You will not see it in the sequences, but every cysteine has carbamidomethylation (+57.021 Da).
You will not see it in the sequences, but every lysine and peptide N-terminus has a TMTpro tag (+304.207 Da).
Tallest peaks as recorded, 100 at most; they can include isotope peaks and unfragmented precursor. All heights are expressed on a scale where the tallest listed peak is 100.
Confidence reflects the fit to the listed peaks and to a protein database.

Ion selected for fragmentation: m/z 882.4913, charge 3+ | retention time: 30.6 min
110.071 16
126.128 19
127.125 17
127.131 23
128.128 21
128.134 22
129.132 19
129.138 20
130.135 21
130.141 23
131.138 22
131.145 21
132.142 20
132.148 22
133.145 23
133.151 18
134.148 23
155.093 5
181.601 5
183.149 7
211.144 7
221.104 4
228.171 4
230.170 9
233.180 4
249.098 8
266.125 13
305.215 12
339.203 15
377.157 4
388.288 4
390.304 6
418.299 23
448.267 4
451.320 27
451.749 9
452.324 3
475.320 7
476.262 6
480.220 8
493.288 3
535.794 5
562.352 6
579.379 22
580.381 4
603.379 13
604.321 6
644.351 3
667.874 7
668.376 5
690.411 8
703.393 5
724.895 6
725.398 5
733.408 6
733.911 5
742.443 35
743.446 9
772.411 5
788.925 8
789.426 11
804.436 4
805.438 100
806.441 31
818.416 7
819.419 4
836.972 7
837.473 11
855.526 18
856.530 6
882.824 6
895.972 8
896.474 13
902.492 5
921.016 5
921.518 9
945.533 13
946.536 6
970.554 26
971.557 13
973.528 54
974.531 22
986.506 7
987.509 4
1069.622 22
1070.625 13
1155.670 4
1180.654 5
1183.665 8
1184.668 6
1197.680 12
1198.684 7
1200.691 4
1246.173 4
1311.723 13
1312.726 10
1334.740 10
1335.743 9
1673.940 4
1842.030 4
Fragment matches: 451.320 = y(1); 579.379 = y(2); 742.443 = y(3); 855.526 = y(4); 970.554 = y(5); 1069.622 = y(6); 1197.680 = y(7); 1334.740 = y(8); 667.874 = y(8)(2+); 836.972 = y(11)(2+); 921.016 = y(13)(2+); 418.299 = b(1); 475.320 = b(2); 603.379 = b(3); 690.411 = b(4); 805.438 = b(5); 902.492 = b(6); 973.528 = b(7); 1183.665 = b(9); 1311.723 = b(10); 724.895 = b(11)(2+); 788.925 = b(12)(2+); 895.972 = b(14)(2+); 562.352 = y(2)-17; 1180.654 = y(7)-17; 390.304 = a(1); 945.533 = a(7); 1155.670 = a(9); 183.149 = internal PL-28; 211.144 = internal PL; 266.125 = internal QH; 339.203 = internal PLQ; 476.262 = internal PLQH; 480.220 = internal HQVD; 604.321 = internal PLQHQ; 644.351 = internal PAPLQH; 703.393 = internal PLQHQV; 110.071 = imm(H); 305.215 = intact tag; 126.128 = reporter; 127.125 = reporter; 127.131 = reporter; 128.128 = reporter; 128.134 = reporter; 129.132 = reporter; 129.138 = reporter; 130.135 = reporter; 130.141 = reporter; 131.138 = reporter; 131.145 = reporter; 132.142 = reporter; 132.148 = reporter; 133.145 = reporter; 133.151 = reporter; 134.148 = reporter; 452.324 = y(1) iso1; 580.381 = y(2) iso1; 668.376 = y(8)(2+) iso1; 725.398 = b(11)(2+) iso1; 743.446 = y(3) iso1; 789.426 = b(12)(2+) iso1; 806.441 = b(5) iso1; 837.473 = y(11)(2+) iso1; 856.530 = y(4) iso1; 896.474 = b(14)(2+) iso1; 921.518 = y(13)(2+) iso1; 946.536 = a(7) iso1; 971.557 = y(5) iso1; 974.531 = b(7) iso1; 1070.625 = y(6) iso1; 1184.668 = b(9) iso1; 1198.684 = y(7) iso1; 1312.726 = b(10) iso1; 1335.743 = y(8) iso1
Top candidate: LGQSDPAPLQHQVDIYQK [near certain, 99%]
Modified residues: only the fixed ones | Elemental formula: C106[13C]14H191N27[15N]4O35 | Calculated mass: 2644.4470 Da | Mass error: +1.9 ppm | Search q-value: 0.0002 | Neutral mass: 2644.452 Da | Residues whose order the peaks leave open: P8-L9

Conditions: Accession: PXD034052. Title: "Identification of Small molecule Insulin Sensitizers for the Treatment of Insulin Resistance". The sample was obtained from Mus musculus. Experimental condition: multiplex: pooled TMTpro-16plex channels of mixed experimental conditions. Proteins were cut into peptides with trypsin. Spectra were acquired by HCD fragmentation; the instrument was Orbitrap Eclipse.